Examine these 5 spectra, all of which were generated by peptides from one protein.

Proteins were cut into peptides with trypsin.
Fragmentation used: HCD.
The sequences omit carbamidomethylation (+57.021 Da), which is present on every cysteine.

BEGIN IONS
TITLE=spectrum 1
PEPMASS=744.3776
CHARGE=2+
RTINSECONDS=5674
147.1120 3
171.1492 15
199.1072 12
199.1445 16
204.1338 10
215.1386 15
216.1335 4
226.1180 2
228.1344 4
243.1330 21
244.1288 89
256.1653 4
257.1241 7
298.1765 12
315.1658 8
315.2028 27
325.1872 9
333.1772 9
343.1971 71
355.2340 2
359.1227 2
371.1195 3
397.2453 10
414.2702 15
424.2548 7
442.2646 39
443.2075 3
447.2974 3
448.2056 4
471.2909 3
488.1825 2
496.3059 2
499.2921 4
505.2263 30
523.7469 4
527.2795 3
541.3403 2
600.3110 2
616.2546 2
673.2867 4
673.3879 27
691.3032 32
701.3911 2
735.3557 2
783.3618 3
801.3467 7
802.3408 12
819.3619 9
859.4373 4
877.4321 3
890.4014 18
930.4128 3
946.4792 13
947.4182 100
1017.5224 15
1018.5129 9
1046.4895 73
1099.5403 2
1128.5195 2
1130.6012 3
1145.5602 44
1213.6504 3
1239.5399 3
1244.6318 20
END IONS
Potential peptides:
1. SGVVVVGAQWGDEGK [0.99]
Peak identities:
ion	m/z
y1	147.1120
VV-CO internal	171.1492
VV internal	199.1445
y2	204.1338
a3	216.1335
b3-H2O	226.1180
VGA internal	228.1344
b3	244.1288
GVV internal	256.1653
GAQ internal	257.1241
y3-H2O	315.1658
a4	315.2028
b4-H2O	325.1872
y3	333.1772
b4	343.1971
GVVV internal	355.2340
a5	414.2702
b5-H2O	424.2548
b5	442.2646
y4	448.2056
y5	505.2263
y10^2	523.7469
b6	541.3403
y6-H2O	673.2867
y6	691.3032
y7-H2O	801.3467
y7-NH3	802.3408
y7	819.3619
y8	890.4014
y9	947.4182
y10	1046.4895
y11-NH3	1128.5195
y11	1145.5602
y12	1244.6318
Further peaks fit a co-eluting peptide: IEIQDDGTINIASADPEATKK (3+), giving b2 243.1330, y6 673.3879, y9 946.4792, y10 1017.5224, y11 1130.6012

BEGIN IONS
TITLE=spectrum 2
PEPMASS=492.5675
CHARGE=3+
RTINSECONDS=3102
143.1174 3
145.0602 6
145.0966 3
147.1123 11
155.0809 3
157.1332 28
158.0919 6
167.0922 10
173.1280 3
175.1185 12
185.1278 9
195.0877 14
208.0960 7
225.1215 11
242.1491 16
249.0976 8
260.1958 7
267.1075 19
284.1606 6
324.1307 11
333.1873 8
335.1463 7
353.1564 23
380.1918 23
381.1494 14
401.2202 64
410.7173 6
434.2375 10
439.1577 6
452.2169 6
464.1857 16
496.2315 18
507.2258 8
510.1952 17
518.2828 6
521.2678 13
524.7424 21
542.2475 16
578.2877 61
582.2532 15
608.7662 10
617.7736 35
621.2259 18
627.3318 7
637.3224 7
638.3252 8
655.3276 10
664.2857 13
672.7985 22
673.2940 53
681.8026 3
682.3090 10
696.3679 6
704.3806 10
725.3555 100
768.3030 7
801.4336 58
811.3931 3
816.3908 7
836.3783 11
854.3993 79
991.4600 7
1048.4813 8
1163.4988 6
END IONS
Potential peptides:
1. IQADGHEFGSTTGR [0.99]
Peak identities:
ion	m/z
GS internal	145.0602
y1-NH3	158.0919
GH-CO internal	167.0922
y1	175.1185
GH internal	195.0877
b2-NH3	225.1215
b2	242.1491
HE-H2O internal	249.0976
HE internal	267.1075
GHE internal	324.1307
y3	333.1873
ADGH internal	381.1494
y4	434.2375
DGHE internal	439.1577
y9^2	496.2315
y5	521.2678
y10^2	524.7424
y6	578.2877
y11^2	582.2532
y12-H2O^2	608.7662
y12^2	617.7736
y13-H2O^2	672.7985
y13-NH3^2	673.2940
y13^2	681.8026
y7	725.3555
y8	854.3993
y9	991.4600
y10	1048.4813
y11	1163.4988

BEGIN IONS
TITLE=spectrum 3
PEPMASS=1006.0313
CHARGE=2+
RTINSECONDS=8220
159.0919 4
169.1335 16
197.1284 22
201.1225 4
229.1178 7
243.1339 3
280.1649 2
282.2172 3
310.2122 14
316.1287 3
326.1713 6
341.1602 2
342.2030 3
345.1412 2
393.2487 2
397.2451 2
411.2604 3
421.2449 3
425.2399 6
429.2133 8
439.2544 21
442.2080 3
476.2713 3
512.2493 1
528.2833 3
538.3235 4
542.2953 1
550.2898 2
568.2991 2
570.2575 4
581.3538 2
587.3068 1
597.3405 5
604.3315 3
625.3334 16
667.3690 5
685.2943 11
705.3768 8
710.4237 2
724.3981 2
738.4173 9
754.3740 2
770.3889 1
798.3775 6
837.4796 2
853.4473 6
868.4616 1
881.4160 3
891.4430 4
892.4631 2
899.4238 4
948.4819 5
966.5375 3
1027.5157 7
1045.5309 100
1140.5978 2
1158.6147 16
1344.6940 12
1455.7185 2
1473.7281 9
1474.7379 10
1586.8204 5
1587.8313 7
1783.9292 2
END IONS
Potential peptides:
1. VEPVIEWIPGWTQDLTK [0.99]
Peak identities:
ion	m/z
Imm-W	159.0919
PV-CO internal	169.1335
PV internal	197.1284
a2	201.1225
b2	229.1178
IE internal	243.1339
PVI internal	310.2122
EW internal	316.1287
b3	326.1713
PGW internal	341.1602
VIE internal	342.2030
TQD internal	345.1412
a4	397.2451
b4	425.2399
IEW internal	429.2133
EPVI internal	439.2544
PGWT internal	442.2080
y4	476.2713
VIEW internal	528.2833
b5	538.3235
IEWI internal	542.2953
y5-NH3	587.3068
y5	604.3315
PVIEW internal	625.3334
b6	667.3690
PGWTQD internal	685.2943
y6	705.3768
PVIEWI internal	738.4173
b7	853.4473
y8	948.4819
b8	966.5375
y9-H2O	1027.5157
y9	1045.5309
y10-H2O	1140.5978
y10	1158.6147
y11	1344.6940
y12-H2O	1455.7185
y12	1473.7281
y12 iso1	1474.7379
y13	1586.8204
y13 iso1	1587.8313

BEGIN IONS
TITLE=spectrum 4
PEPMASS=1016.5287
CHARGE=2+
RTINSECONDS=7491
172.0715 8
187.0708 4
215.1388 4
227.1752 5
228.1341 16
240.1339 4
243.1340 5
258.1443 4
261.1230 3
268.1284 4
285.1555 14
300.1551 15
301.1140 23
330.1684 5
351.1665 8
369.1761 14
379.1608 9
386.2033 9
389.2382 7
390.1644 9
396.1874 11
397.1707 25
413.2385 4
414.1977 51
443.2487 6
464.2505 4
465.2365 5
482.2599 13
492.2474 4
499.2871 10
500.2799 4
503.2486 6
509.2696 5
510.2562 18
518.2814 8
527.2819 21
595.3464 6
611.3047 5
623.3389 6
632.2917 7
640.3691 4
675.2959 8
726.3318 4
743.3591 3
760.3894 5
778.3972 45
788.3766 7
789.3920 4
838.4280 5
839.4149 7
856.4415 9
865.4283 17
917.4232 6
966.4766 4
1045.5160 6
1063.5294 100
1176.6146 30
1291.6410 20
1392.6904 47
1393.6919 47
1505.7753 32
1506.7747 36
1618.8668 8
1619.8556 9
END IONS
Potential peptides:
1. LNGEIITDLPTSPYELEK [0.98]
Peak identities:
ion	m/z
NG internal	172.0715
GE internal	187.0708
IT internal	215.1388
II internal	227.1752
b2	228.1341
EI internal	243.1340
y2-H2O	258.1443
PY internal	261.1230
b3-NH3	268.1284
b3	285.1555
GEI internal	300.1551
NGE internal	301.1140
ITD internal	330.1684
a4	386.2033
y3	389.2382
PYE internal	390.1644
b4-H2O	396.1874
b4-NH3	397.1707
GEII internal	413.2385
b4	414.1977
IITD internal	443.2487
a5	499.2871
PYEL internal	503.2486
b5-H2O	509.2696
b5-NH3	510.2562
y4	518.2814
b5	527.2819
b6-NH3	623.3389
PYELE internal	632.2917
b6	640.3691
PTSPYE internal	675.2959
y6-H2O	760.3894
y6	778.3972
b8-H2O	838.4280
b8-NH3	839.4149
b8	856.4415
y7	865.4283
y8	966.4766
y9-H2O	1045.5160
y9	1063.5294
y10	1176.6146
y11	1291.6410
y12	1392.6904
y12 iso1	1393.6919
y13	1505.7753
y13 iso1	1506.7747
y14	1618.8668

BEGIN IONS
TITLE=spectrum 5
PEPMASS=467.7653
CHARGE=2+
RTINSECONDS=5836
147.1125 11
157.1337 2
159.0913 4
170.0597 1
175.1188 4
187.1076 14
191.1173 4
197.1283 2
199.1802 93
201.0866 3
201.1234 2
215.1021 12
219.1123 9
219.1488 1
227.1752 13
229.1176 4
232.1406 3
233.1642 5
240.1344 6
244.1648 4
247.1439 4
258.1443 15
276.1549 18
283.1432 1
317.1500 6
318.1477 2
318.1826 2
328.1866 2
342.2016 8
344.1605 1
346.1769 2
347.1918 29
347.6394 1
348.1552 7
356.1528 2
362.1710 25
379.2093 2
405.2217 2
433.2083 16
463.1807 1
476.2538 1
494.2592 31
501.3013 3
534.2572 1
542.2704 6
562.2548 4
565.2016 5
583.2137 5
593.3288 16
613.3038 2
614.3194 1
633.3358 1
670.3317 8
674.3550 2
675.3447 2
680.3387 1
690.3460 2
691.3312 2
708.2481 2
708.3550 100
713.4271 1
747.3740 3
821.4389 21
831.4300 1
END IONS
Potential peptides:
1. LIDVFAEK [0.99]
Peak identities:
ion	m/z
y1	147.1125
DV-CO internal	187.1076
FA-CO internal	191.1173
a2	199.1802
AE internal	201.0866
ID-CO internal	201.1234
DV internal	215.1021
FA internal	219.1123
VF-CO internal	219.1488
b2	227.1752
ID internal	229.1176
VF internal	247.1439
y2-H2O	258.1443
y2	276.1549
VFA internal	318.1826
IDV internal	328.1866
b3	342.2016
y3	347.1918
FAE internal	348.1552
DVF internal	362.1710
DVFA internal	433.2083
y4-H2O	476.2538
y4	494.2592
y5	593.3288
y6-H2O	690.3460
y6-NH3	691.3312
y6	708.3550
y7	821.4389

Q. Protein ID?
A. Adenylosuccinate synthetase (purA, Q6MN06, Bdellovibrio bacteriovorus).

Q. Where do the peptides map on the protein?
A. SGVVVVGAQWGDEGK (2-16), LIDVFAEK (19-26), IQADGHEFGSTTGR (292-305), LNGEIITDLPTSPYELEK (351-368), VEPVIEWIPGWTQDLTK (369-385).

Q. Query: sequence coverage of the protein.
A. Coverage 17% (72/432 residues).